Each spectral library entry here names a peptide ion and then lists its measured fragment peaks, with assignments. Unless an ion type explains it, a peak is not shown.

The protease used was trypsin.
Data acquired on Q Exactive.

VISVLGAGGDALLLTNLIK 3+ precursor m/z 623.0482
129.0664	98	internal-GA
129.1025	217	y1-H2O
130.0862	121	y1-NH3
147.1125	388	y1
159.1130	250	internal-SV-CO
171.1122	112	internal-LG
185.1654	999	a2
187.1076	141	internal-SV
187.1450	68	y3++
199.1811	329	internal-LL-CO
200.1393	123	internal-NL-CO
213.1603	574	b2
216.0980	366	internal-TN
227.1748	151	internal-LL
228.1353	69	internal-NL
230.0777	232	internal-GGD
260.1961	161	y2
282.1807	507	b3-H2O
300.1924	380	b3
311.1708	85	internal-LTN-H2O
329.1810	692	internal-LTN
341.2161	110	internal-NLI
373.2814	151	y3
381.2500	224	b4-H2O
442.2658	269	internal-LLTN
487.3213	100	y4
588.3730	516	y5
701.4534	659	y6
814.5402	580	y7
940.5253	103	b11
Estimated confidence: high

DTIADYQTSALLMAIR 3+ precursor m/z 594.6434
104.0536	58	imm. M
136.0761	847	imm. Y
157.1340	162	internal-IA-CO
158.0931	111	y1-NH3
175.1195	478	y1
185.1293	161	internal-IA
187.1445	83	internal-TI-CO
189.0876	479	a2
199.0722	192	b2-H2O
199.1806	94	internal-LL-CO
203.0856	76	internal-MA
212.1046	97	internal-QT-H2O
215.1392	43	internal-TI
217.0828	397	b2
217.1374	61	internal-LM-CO
227.1762	74	internal-LL
230.1142	45	internal-QT
245.1333	56	internal-LM
251.1037	224	internal-DY-CO
271.1768	144	y2-NH3
279.0986	74	internal-DY
288.2039	130	y2
292.1295	161	internal-YQ
300.1570	175	internal-IAD
312.1561	367	b3-H2O
316.1696	100	internal-LMA
330.1670	150	b3
342.2145	98	y3-NH3
350.1346	43	internal-ADY
359.2412	361	y3
401.2029	83	b4
407.1577	47	internal-DYQ
473.2558	81	y4-NH3
490.2822	999	y4
498.2203	48	b5-H2O
516.2294	90	b5
543.3134	54	y10-H2O++
603.3672	997	y5
661.2856	59	b6-H2O
679.2933	61	b6
716.4521	634	y6
787.4868	517	y7
874.5215	521	y8
975.5671	554	y9
1086.6008	104	y10-NH3
1103.6282	92	y10
Estimated confidence: high

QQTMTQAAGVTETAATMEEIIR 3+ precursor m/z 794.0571
101.0700	197	a1
102.0554	183	imm. E
104.0533	205	imm. M
129.0662	226	internal-AG
129.1027	426	internal-GV-CO
157.0973	166	internal-GV
173.0926	147	internal-TA
173.1293	78	internal-VT-CO
175.1192	731	y1
183.1137	68	internal-VT-H2O
201.1239	127	internal-VT
203.1024	222	internal-TE-CO
205.1003	68	internal-TM-CO
213.0868	200	internal-TE-H2O
215.1393	208	internal-EI-CO
228.1350	72	internal-AGV
231.0972	326	internal-TE
233.0961	80	internal-TM
239.1140	164	b2-H2O
240.0978	225	b2-NH3
243.1353	80	internal-EI
257.1247	78	b2
271.1766	117	y2-NH3
288.2034	114	y2
341.1442	387	b3-NH3
390.1354	77	internal-MEE
401.2880	211	y3
472.1891	90	b4-NH3
530.3309	286	y4
573.2390	109	b5-NH3
659.3763	393	y5
771.3392	115	b7-H2O
789.3546	403	b7
891.4622	751	y7
962.4977	999	y8
1033.5293	531	y9
1134.5845	676	y10
1245.6208	79	y11-H2O
1263.6182	103	y11
1364.6870	172	y12
Estimated confidence: high